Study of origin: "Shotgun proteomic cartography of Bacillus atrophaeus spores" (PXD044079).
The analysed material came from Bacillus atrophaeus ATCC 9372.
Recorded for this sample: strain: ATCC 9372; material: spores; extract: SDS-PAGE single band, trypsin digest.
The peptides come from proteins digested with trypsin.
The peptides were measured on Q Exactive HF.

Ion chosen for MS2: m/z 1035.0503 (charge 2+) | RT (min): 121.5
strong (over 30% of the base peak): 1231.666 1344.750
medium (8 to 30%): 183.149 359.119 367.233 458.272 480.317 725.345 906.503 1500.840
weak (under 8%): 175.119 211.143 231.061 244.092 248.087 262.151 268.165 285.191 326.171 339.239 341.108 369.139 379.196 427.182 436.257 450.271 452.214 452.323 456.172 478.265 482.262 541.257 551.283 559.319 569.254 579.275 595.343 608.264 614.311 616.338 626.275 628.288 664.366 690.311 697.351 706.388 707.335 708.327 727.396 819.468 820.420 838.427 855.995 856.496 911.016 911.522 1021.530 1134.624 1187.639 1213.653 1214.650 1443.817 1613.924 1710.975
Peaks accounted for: 175.119 -> y1 | 262.151 -> y2 | 458.272 -> y4 | 559.319 -> y5 | 706.388 -> y6 | 819.468 -> y7 | 906.503 -> y8 | 1021.530 -> y9 | 1134.624 -> y10 | 1231.666 -> y11 | 616.338 -> y11^2 | 1344.750 -> y12 | 1443.817 -> y13 | 1500.840 -> y14 | 1613.924 -> y15 | 1710.975 -> y16 | 855.995 -> y16^2 | 231.061 -> b2 | 359.119 -> b3 | 456.172 -> b4 | 569.254 -> b5 | 626.275 -> b6 | 725.345 -> b7 | 838.427 -> b8 | 1213.653 -> y11-18 | 1214.650 -> y11-17 | 664.366 -> y12-17^2 | 911.016 -> y17-18^2 | 341.108 -> b3-18 | 608.264 -> b6-18 | 707.335 -> b7-18 | 820.420 -> b8-18 | 541.257 -> a5 | 697.351 -> a7 | 183.149 -> internal PI-28 | 211.143 -> internal PI | 244.092 -> internal DQ | 268.165 -> internal PIG | 326.171 -> internal PID | 367.233 -> internal PIGV | 480.317 -> internal PIGVI | 856.496 -> y16^2+i | 911.522 -> y17-18^2+i
Call: DDQPIGVIPIDSIFTPVSR
Certainty: 0.99
Mass error: +1.0 ppm; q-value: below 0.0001; From protein: DNA-directed RNA polymerase subunit alpha (rpoA, A0ABM5M3N7); Protein positions: 157-175; Organism: Bacillus atrophaeus